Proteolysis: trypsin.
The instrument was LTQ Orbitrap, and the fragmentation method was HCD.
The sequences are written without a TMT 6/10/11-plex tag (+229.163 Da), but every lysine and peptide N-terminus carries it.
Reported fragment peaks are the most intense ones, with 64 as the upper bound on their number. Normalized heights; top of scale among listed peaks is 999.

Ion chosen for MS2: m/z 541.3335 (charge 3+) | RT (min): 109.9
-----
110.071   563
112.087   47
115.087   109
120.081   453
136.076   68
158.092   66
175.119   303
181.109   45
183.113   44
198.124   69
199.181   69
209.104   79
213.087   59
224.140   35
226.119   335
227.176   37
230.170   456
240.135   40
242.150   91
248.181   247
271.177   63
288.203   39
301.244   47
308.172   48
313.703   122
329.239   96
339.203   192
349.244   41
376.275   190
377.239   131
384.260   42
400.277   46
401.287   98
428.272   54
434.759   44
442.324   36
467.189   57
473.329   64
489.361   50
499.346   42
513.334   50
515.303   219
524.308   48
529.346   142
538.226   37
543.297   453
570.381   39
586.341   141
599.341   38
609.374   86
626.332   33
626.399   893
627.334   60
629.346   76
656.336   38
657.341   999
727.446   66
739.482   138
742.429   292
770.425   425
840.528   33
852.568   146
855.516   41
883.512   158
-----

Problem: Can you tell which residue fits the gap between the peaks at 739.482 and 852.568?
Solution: The spacing of 113.086 matches leucine or isoleucine (L/I), whose residue mass is 113.084.

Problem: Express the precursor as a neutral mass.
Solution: 1620.979 Da, where the mass equals 3 times (m/z − 1.00728).

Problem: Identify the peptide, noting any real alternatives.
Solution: PTDNILIPQLIR (prob. 0.99)

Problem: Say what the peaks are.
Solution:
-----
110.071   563 [?]
112.087   47 [Imm-R-NH3]
115.087   109 [?]
120.081   453 [?]
136.076   68 [?]
158.092   66 [y1-NH3]
175.119   303 [y1]
181.109   45 [?]
183.113   44 [?]
198.124   69 [int(PQ-CO)]
199.181   69 [int(IL-CO)]
209.104   79 [?]
213.087   59 [?]
224.140   35 [?]
226.119   335 [int(PQ)]
227.176   37 [int(IL)]
230.170   456 [intact tag]
240.135   40 [?]
242.150   91 [int(QL)]
248.181   247 [?]
271.177   63 [y2-NH3]
288.203   39 [y2]
301.244   47 [?]
308.172   48 [?]
313.703   122 [y5 2+]
329.239   96 [?]
339.203   192 [int(IPQ)]
349.244   41 [?]
376.275   190 [?]
377.239   131 [?]
384.260   42 [y3-NH3]
400.277   46 [a2]
401.287   98 [y3]
428.272   54 [b2]
434.759   44 [?]
442.324   36 [?]
467.189   57 [?]
473.329   64 [?]
489.361   50 [?]
499.346   42 [?]
513.334   50 [?]
515.303   219 [a3]
524.308   48 [?]
529.346   142 [y4]
538.226   37 [?]
543.297   453 [b3]
570.381   39 [?]
586.341   141 [?]
599.341   38 [?]
609.374   86 [y5-NH3]
626.332   33 [?]
626.399   893 [y5]
627.334   60 [?]
629.346   76 [a4]
656.336   38 [?]
657.341   999 [b4]
727.446   66 [?]
739.482   138 [y6]
742.429   292 [a5]
770.425   425 [b5]
840.528   33 [?]
852.568   146 [y7]
855.516   41 [a6]
883.512   158 [b6]
-----

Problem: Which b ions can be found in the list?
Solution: b2, b3, b4, b5 and b6.

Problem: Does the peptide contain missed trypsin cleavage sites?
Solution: Missed cleavages: none.

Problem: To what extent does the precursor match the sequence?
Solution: A theoretical m/z of 541.3328 puts the error at +1.3 ppm.